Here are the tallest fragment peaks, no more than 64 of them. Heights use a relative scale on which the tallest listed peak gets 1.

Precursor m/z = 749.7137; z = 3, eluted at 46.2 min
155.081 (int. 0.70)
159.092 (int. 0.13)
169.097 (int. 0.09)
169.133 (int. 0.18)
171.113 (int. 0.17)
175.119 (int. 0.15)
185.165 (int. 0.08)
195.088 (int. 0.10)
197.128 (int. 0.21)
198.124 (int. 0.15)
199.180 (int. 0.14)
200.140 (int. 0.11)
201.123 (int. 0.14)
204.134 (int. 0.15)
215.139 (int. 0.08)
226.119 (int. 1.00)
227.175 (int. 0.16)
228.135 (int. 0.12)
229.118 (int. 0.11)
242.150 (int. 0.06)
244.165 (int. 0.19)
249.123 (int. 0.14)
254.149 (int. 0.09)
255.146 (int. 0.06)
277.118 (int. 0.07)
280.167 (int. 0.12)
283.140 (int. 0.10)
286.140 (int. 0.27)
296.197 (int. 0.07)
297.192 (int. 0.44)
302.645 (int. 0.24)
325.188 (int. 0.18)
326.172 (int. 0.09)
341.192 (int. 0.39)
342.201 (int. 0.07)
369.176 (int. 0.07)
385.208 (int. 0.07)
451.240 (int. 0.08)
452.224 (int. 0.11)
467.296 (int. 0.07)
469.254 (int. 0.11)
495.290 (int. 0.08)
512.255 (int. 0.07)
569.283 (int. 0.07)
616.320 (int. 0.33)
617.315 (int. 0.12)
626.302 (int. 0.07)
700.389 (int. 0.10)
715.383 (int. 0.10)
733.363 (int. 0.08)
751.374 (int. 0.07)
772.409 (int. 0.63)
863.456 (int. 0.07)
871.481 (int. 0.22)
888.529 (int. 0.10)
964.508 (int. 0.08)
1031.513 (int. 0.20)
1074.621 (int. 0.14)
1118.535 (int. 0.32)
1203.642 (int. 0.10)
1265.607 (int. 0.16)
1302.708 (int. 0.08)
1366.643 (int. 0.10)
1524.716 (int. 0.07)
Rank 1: GPAVGIDLGTTFSC[+57.0215]VGVFQHGK
Confidence: 0.99
Other contenders: none in contention
Modified residues: carbamidomethylation on C14
Monoisotopic mass: 2246.1154 Da
Error: +1.7 ppm
Matched intensity: 68%
Backbone bonds with an ion: 16 of 21
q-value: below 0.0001
Order taken from the database: G1-P2, G5-I6, D7-L8, G9-T10, G21-K22
Marked peaks:
* 155.081 = b_2
* 169.097 = int. PA
* 171.113 = int. AV
* 195.088 = int. HG
* 198.124 = a_3
* 201.123 = int. ID-CO
* 204.134 = y_2
* 226.119 = b_3
* 228.135 = int. AVG
* 229.118 = int. ID
* 249.123 = int. TF
* 286.140 = int. GID
* 297.192 = a_4
* 325.188 = b_4
* 341.192 = y_3
* 342.201 = int. IDL
* 385.208 = int. VGID
* 451.240 = y_4-H2O
* 452.224 = y_4-NH3
* 467.296 = a_6
* 469.254 = y_4
* 495.290 = b_6
* 616.320 = y_5
* 715.383 = y_6
* 772.409 = y_7
* 863.456 = b_10-H2O
* 871.481 = y_8
* 964.508 = b_11-H2O
* 1031.513 = y_9
* 1118.535 = y_10
* 1265.607 = y_11
* 1366.643 = y_12
* 1524.716 = y_14

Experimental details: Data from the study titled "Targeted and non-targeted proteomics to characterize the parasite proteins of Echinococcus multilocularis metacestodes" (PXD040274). Sample species: Echinococcus multilocularis. Sample details: material: metacestode vesicle tissue; method: nanoLC C18, Q Exactive, data-dependent label-free. The protease here was trypsin. Fragmentation used: HCD.